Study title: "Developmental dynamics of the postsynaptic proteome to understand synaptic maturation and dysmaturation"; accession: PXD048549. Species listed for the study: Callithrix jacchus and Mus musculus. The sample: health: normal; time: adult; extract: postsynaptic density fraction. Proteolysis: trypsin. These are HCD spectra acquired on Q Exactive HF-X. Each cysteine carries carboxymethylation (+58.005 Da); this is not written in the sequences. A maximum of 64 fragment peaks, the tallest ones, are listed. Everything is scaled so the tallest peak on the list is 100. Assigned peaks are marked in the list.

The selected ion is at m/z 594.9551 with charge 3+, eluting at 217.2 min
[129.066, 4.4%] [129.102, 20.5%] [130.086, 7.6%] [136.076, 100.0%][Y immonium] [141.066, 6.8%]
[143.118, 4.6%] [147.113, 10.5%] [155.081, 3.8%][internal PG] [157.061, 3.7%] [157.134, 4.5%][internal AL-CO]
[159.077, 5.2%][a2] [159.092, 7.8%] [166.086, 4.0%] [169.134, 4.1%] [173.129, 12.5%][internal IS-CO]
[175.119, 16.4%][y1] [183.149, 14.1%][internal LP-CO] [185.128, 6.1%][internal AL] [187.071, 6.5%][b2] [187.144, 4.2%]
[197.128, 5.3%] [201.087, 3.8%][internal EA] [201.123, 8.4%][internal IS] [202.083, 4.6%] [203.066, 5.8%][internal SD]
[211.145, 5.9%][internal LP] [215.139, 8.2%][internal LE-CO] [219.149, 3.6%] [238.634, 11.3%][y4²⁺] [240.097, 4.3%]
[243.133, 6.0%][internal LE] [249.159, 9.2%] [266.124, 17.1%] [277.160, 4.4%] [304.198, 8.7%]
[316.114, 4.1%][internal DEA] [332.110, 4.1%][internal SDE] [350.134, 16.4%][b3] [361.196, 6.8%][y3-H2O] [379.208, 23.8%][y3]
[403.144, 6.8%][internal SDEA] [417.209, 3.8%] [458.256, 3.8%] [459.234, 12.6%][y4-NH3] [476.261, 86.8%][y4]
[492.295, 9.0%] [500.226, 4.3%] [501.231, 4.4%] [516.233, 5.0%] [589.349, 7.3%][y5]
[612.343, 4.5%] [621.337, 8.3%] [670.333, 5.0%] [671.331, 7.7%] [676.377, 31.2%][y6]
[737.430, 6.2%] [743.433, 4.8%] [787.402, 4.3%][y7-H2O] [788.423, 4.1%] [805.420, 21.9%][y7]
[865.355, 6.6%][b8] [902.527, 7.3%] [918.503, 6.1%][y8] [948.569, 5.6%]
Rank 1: ADYISDEALESLPGFR (confidence 0.99)
Modifications: none
Precursor mass error: -2.1 ppm
Bond coverage: 9 of 15
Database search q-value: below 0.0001
Source protein: Glycerophosphocholine cholinephosphodiesterase ENPP6 (ENPP6, A0A5F4WC01)
Protein's organism: Callithrix jacchus
Observed mass: 1781.843 Da
Residues the ladder does not order: A1-D2, I4-A8, G14-F15